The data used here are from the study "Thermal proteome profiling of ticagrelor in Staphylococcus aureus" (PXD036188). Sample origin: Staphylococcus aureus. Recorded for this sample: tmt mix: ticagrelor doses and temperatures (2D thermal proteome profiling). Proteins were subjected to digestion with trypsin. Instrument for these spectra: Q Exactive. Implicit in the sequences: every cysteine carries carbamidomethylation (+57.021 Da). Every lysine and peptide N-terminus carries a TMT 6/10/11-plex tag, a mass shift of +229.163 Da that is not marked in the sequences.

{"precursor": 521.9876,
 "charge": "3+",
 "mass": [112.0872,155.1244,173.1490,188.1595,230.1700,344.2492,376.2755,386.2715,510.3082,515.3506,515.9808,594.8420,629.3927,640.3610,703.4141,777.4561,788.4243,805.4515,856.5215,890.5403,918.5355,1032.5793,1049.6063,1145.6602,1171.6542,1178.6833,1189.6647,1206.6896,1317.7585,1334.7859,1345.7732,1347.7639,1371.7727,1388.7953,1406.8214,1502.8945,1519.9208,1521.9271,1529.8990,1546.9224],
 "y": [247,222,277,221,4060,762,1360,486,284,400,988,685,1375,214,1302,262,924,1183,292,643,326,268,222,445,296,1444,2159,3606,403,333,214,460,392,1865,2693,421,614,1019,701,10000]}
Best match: RGFTNINRK
Assignment confidence: 99%
Runners-up: n/a
PTMs: only the fixed ones; Molecular formula: C63[13C]8H120N20[15N]2O17; Theoretical neutral mass: 1562.9411 Da; Explained intensity: 35%; Bonds covered: 5 of 8; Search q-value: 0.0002; Observed mass: 1562.941 Da
Interpreted peaks: 112.0872: imm(R-NH3), 230.1700: whole tag, 376.2755: y1, 386.2715: b1, 515.3506: y2-NH3, 515.9808: prec-H2O+++, 594.8420: b8++, 629.3927: y3-NH3, 777.4561: a5, 788.4243: b5-NH3, 805.4515: b5, 856.5215: y5-NH3, 890.5403: a6, 918.5355: b6, 1032.5793: b7, 1171.6542: b8-NH3, 1178.6833: y8